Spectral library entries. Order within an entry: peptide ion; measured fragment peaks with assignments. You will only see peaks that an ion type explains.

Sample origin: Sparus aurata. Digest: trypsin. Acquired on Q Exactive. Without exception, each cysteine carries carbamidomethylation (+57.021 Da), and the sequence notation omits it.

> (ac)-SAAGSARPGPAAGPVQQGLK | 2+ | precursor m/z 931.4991
'643.31': 1000 <b7>
'129.10': 986 <y1-H2O>
'1289.65': 936 <b15>
'147.11': 855 <y1>
'922.98': 690 <prec-NH3 2+>
'1093.53': 687 <b13>
'1261.66': 618 <a15>
'1418.71': 595 <b16 isotope>
'1417.72': 575 <b16>
'1036.52': 567 <b12>
'317.22': 533 <y3>
'1219.67': 447 <y13>
'272.12': 420 <b3>
'130.09': 400 <y1-NH3>
'183.08': 379 <b2-H2O>
'445.28': 375 <y4>
'1545.78': 351 <b17>
'801.90': 328 <b18 2+>
'260.20': 300 <y2>
'329.14': 287 <b4>
'556.31': 281 <y5-NH3>
'201.09': 267 <b2>
'573.34': 255 <y5>
'826.48': 251 <y8>
'428.25': 236 <y4-NH3>
'922.49': 225 <prec-H2O 2+>
'1715.88': 219 <b19>
'965.48': 201 <b11>
'228.13': 195 <int VQ>
'1008.52': 181 <a12>
Probability correct: 99%

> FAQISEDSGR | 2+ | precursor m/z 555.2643
'650.27': 1000 <y6>
'120.08': 916 <imm F>
'101.07': 911 <imm Q>
'86.10': 911 <imm L/I>
'763.35': 558 <y7>
'191.12': 420 <a2>
'84.04': 378 <imm E-H2O>
'347.17': 372 <b3>
'319.17': 353 <y3>
'219.11': 326 <b2>
'437.20': 290 <y8-H2O 2+>
'175.12': 275 <y1>
'434.20': 241 <y4>
'200.10': 174 <int AQ>
'102.05': 173 <imm E>
'891.41': 162 <y8>
'563.24': 159 <y5>
'874.38': 136 <y8-NH3>
'962.45': 71 <y9>
'201.12': 69 <int IS>
'158.09': 64 <y1-NH3>
'88.04': 63 <imm D>
'112.09': 58 <imm R-NH3>
'217.08': 53 <int SE>
Probability correct: 99%

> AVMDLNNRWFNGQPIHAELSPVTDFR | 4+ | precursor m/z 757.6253
'322.19': 1000 <y2>
'953.46': 676 <y24 3+ isotope>
'1134.57': 500 <y10>
'1271.63': 336 <y11>
'953.13': 328 <y24 3+>
'1063.54': 318 <y9>
'821.41': 315 <y7>
'636.32': 303 <y11 2+>
'734.38': 301 <y6>
'947.45': 224 <b16 2+>
'741.89': 220 <y13 2+ isotope>
'934.49': 202 <y8>
'741.39': 196 <y13 2+>
'909.45': 140 <y23 3+>
'538.26': 121 <y4>
'1481.77': 118 <y13>
'871.11': 106 <y22 3+>
'914.44': 86 <b8>
Probability correct: 99%